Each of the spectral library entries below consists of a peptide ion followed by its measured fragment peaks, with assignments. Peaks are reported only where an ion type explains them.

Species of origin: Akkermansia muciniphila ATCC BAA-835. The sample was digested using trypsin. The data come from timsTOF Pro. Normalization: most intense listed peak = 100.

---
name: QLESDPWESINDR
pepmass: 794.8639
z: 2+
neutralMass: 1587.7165
mzs: [214.157,225.124,242.149,290.145,332.109,353.183,354.165,371.192,404.187,413.180,440.213,441.197,458.225,517.271,555.238,556.223,573.249,604.302,653.273,715.336,733.346,839.354,856.381,919.424,985.419,998.462,1016.475,1131.503,1218.537,1347.582,1460.662,1588.720]
intensities: [2.1,1.5,3.9,1.8,1.5,2.5,6.0,4.5,7.4,3.4,1.9,2.2,2.2,3.8,9.9,5.7,14.8,19.1,3.2,1.0,12.2,2.7,1.1,5.1,2.2,2.4,45.6,8.2,6.2,6.3,2.3,100.0]
label: ["a(2)","b(2)-NH3","b(2)","y(2)","int ESD","b(3)-H2O","b(3)-NH3","b(3)","y(3)","int PWE","b(4)-H2O","b(4)-NH3","b(4)","y(4)","b(5)-H2O","b(5)-NH3","b(5)","y(5)","b(6)-NH3","y(6)-H2O","y(6)","b(7)-NH3","b(7)","y(7)","b(8)","y(8)-H2O","y(8)","y(9)","y(10)","y(11)","y(12)","precursor"]
Match probability: 0.99

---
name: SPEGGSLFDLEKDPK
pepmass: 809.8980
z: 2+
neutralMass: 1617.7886
mzs: [244.166,314.130,359.191,487.282,515.207,610.280,616.326,628.291,688.320,729.411,775.359,844.434,890.396,991.505,1305.659,1375.636,1434.709,1531.759,1618.791]
intensities: [6.5,1.1,1.4,2.4,2.0,1.4,1.5,1.5,1.7,2.4,1.4,1.5,1.1,1.7,1.9,3.1,2.1,7.8,100.0]
label: ["y(2)","b(3)","y(3)","y(4)","b(6)","b(7)-H2O","y(5)","b(7)","b(13)++","y(6)","b(8)","y(7)","b(9)","y(8)","y(12)","b(13)","y(13)","y(14)","precursor"]
Match probability: 0.99

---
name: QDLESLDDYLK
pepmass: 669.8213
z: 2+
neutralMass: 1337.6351
mzs: [243.134,244.093,260.200,312.155,330.167,340.149,357.177,423.259,431.178,468.208,469.191,486.218,538.283,548.282,556.222,573.247,636.284,766.394,783.349,853.429,898.374,964.456,982.467,1061.441,1095.559,1210.581,1338.638]
intensities: [3.9,18.5,3.8,12.0,2.6,24.0,26.8,13.2,9.7,10.3,21.3,10.8,24.7,3.7,11.8,3.5,4.3,51.1,4.3,100.0,11.4,12.7,46.2,6.3,6.2,4.3,71.6]
label: ["int LE","b(2)","y(2)","int LES-H2O","int LES","b(3)-NH3","b(3)","y(3)","int SLDD","b(4)-H2O","b(4)-NH3","b(4)","y(4)","y(9)++","b(5)-NH3","b(5)","y(5)-NH3","y(6)","b(7)-H2O","y(7)","b(8)-H2O","y(8)-H2O","y(8)","b(9)-H2O","y(9)","y(10)","precursor"]
Match probability: 0.99

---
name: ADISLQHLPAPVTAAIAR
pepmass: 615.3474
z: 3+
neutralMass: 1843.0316
mzs: [300.154,359.239,369.177,379.208,387.187,390.739,430.275,466.236,484.292,488.260,501.313,523.785,563.298,572.310,602.359,628.326,663.364,701.421,765.381,798.484,850.477,869.519,878.472,966.570,1046.563,1457.858,1544.883,1657.964,1772.988]
intensities: [4.7,9.8,6.3,4.6,12.6,7.5,18.3,4.9,4.9,5.2,44.5,20.1,3.4,14.4,100.0,5.6,4.3,22.3,11.6,32.0,6.6,9.2,19.5,17.2,29.6,10.2,42.7,24.2,19.0]
label: ["b(3)","y(3)","b(4)-H2O","int LQH","b(4)","y(8)-H2O++","y(4)","int SLQH","y(5)-NH3","b(9)++","y(5)","b(10)++","b(11)-H2O++","b(11)++","y(6)","b(6)","b(13)-H2O++","y(7)","b(7)","y(8)","a(8)","y(9)","b(8)","y(10)","b(10)","y(14)","y(15)","y(16)","y(17)"]
Match probability: 0.99

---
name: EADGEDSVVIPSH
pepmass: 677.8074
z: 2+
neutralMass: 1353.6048
mzs: [243.110,302.137,322.150,340.161,355.123,373.138,417.127,453.244,474.185,484.165,502.175,552.311,599.194,613.292,617.201,651.378,668.807,686.223,704.234,738.414,775.306,785.289,803.307,853.438,884.362,902.368,982.489,997.443,1015.452,1039.515,1154.535,1354.611]
intensities: [8.3,2.6,7.5,100.0,7.5,3.6,6.2,56.9,2.8,14.4,9.1,43.6,15.6,9.6,14.7,16.7,9.5,24.5,4.9,20.3,2.8,19.6,12.2,22.7,14.4,19.5,3.6,3.1,10.0,2.8,5.9,50.8]
label: ["y(2)","int DSV","y(3)-H2O","y(3)","b(4)-H2O","b(4)","int DGED","y(4)","a(5)","b(5)-H2O","b(5)","y(5)","b(6)-H2O","y(12)++","b(6)","y(6)","precursor-H2O++","b(7)-H2O","b(7)","y(7)","a(8)","b(8)-H2O","b(8)","y(8)","b(9)-H2O","b(9)","y(9)","b(10)-H2O","b(10)","y(10)","y(11)","precursor"]
Match probability: 0.99